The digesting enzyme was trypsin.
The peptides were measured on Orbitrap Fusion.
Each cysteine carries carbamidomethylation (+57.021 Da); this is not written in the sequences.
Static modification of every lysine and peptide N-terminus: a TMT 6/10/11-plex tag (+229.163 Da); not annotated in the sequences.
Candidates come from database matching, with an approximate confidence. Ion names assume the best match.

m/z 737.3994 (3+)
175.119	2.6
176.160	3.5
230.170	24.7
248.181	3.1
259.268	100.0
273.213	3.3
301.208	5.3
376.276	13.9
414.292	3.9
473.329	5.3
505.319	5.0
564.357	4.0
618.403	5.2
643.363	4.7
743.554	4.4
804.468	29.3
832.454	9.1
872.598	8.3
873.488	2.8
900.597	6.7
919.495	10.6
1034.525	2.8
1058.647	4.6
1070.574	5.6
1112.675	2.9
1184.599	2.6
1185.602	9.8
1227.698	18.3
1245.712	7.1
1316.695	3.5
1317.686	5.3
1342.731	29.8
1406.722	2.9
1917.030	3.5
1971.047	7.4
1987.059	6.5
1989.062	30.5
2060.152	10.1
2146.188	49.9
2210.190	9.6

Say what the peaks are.
- 376.276: y1+
- 505.319: y2+
- 618.403: y3+
- 804.468: y5+
- 919.495: y6+
- 1034.525: y7+
- 301.208: b1+
- 414.292: b2+
- 900.597: b4+
- 1406.722: b8+
- 1112.675: b6-CH4SO+
- 1227.698: b7-CH4SO+
- 1342.731: b8-CH4SO+
- 273.213: a1+
- 743.554: a3+
- 872.598: a4+
- 2210.190: p+
- 230.170: whole tag

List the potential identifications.
- ALKEM(+15.99)EDN(+0.98)GELEK, very strong, 99%

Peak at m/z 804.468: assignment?
m/z: 804.468 | Ion: y5+ | Description: the last 5 residues (GELEK), charge 1+

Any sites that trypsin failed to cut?
1, located after K3.

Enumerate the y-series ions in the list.
y1, y2, y3, y5, y6 and y7.

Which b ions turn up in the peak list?
b1, b2, b4 and b8.